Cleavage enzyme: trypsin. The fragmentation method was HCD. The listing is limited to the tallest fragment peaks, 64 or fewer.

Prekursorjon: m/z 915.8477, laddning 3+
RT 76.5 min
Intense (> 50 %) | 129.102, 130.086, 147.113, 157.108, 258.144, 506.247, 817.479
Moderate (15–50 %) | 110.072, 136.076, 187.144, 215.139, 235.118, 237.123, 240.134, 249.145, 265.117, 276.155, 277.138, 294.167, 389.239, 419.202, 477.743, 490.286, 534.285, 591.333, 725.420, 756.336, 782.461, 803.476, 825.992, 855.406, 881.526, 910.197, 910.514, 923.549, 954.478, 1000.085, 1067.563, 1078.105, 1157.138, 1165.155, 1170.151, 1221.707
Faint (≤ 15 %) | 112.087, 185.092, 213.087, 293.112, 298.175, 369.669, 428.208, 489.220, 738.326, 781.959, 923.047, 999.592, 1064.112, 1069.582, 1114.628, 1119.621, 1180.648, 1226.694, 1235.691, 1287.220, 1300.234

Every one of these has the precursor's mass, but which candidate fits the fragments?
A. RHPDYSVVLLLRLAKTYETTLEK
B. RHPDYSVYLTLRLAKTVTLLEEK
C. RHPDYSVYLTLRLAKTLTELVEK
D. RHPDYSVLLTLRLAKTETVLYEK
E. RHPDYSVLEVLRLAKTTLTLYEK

Answer A: RHPDYSVVLLLRLAKTYETTLEK.

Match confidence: 0.99
Assignments: 110.072 -> imm. H, 112.087 -> imm. R-NH3, 129.102 -> y1-H2O, 130.086 -> y1-NH3, 136.076 -> imm. Y, 147.113 -> y1, 185.092 -> internal PD-CO, 187.144 -> internal TL-CO, 213.087 -> internal PD, 215.139 -> internal TL, 235.118 -> internal HP, 237.123 -> internal TY-CO, 258.144 -> y2-H2O, 265.117 -> internal TY, 276.155 -> y2, 277.138 -> b2-NH3, 293.112 -> internal YE, 294.167 -> b2, 369.669 -> b6-H2O++, 389.239 -> y3, 419.202 -> b7-H2O++, 428.208 -> b7++, 477.743 -> b8++, 489.220 -> b4-NH3, 490.286 -> y4, 506.247 -> b4, 534.285 -> b9++, 591.333 -> y5, 725.420 -> b12++, 738.326 -> b6-H2O, 756.336 -> b6, 781.959 -> b13++, 782.461 -> b13++ 13C, 817.479 -> b14++, 855.406 -> b7, 881.526 -> b15++, 923.047 -> b16-H2O++, 923.549 -> b16-H2O++ 13C, 954.478 -> b8, 1067.563 -> b9, 1069.582 -> b18-NH3++, 1078.105 -> b18++, 1119.621 -> b19-H2O++, 1170.151 -> b20-H2O++, 1180.648 -> b10, 1226.694 -> y21++, 1235.691 -> b21++